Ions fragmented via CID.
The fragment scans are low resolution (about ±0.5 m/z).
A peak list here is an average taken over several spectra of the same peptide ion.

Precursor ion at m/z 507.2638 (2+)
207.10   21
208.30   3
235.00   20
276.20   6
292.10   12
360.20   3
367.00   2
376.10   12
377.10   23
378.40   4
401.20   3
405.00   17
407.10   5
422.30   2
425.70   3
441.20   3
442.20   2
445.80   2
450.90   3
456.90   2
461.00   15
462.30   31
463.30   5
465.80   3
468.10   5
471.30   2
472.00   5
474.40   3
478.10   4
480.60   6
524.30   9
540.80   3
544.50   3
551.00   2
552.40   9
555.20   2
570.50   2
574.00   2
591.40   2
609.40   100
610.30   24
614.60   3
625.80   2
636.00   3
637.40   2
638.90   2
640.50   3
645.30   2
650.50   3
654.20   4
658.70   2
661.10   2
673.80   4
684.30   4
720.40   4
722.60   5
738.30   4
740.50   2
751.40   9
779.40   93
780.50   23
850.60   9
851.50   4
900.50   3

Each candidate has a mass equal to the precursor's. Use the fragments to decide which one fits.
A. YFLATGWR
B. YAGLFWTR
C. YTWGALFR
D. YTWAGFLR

B (YAGLFWTR).

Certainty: almost certain, 99%
What each peak is: 609.40: y4 | 779.40: y6 | 462.30: y3 | 610.30: y4 isotope | 780.50: y6 isotope | 207.10: a2 | 235.00: b2 | 405.00: b4 | 292.10: b3 | 850.60: y7 | 524.30: a5 | 552.40: b5 | 276.20: y2 | 463.30: y3 isotope | 738.30: b6 | 851.50: y7 isotope | 720.40: b6-H2O | 591.40: y4-H2O